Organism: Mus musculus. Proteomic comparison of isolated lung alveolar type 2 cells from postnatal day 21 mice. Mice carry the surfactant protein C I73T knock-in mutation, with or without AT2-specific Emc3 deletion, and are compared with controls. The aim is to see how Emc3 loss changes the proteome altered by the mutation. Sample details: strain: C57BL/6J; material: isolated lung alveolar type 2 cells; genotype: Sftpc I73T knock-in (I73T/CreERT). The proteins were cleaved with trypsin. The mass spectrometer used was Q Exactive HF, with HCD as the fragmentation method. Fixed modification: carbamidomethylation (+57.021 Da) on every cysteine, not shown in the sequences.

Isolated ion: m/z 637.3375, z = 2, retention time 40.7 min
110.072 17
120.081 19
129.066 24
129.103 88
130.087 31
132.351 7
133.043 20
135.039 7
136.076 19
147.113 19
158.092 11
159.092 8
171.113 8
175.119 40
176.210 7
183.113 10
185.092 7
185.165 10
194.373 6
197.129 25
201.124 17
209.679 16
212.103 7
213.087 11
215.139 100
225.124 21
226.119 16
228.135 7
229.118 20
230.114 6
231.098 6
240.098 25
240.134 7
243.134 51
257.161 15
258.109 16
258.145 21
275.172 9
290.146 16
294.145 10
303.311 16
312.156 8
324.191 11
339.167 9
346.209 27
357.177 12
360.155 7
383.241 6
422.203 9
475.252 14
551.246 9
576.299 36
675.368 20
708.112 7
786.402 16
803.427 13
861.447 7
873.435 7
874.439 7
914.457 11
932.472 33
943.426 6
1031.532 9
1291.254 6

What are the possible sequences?
1) ELVEQVTEAQK - secure

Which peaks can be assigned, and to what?
129.103 → y1-H2O
130.087 → y1-NH3
147.113 → y1
183.113 → internal-VT-H2O
201.124 → internal-VT
213.087 → internal-TE-H2O
215.139 → a2
225.124 → b2-H2O
228.135 → internal-QV
229.118 → internal-VE
230.114 → internal-EQ-CO
231.098 → internal-TE
240.098 → internal-EQ-H2O
243.134 → b2
257.161 → y2-H2O
258.109 → internal-EQ
258.145 → y2-NH3
275.172 → y2
324.191 → b3-H2O
339.167 → internal-VEQ-H2O
346.209 → y3
357.177 → internal-VEQ
475.252 → y4
576.299 → y5
675.368 → y6
786.402 → y7-NH3
803.427 → y7
914.457 → y8-H2O
932.472 → y8
1031.532 → y9

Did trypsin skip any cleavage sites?
Count: 0.

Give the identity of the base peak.
At m/z 215.139: a2, corresponding to the first 2 residues (EL), charge 1+, minus CO.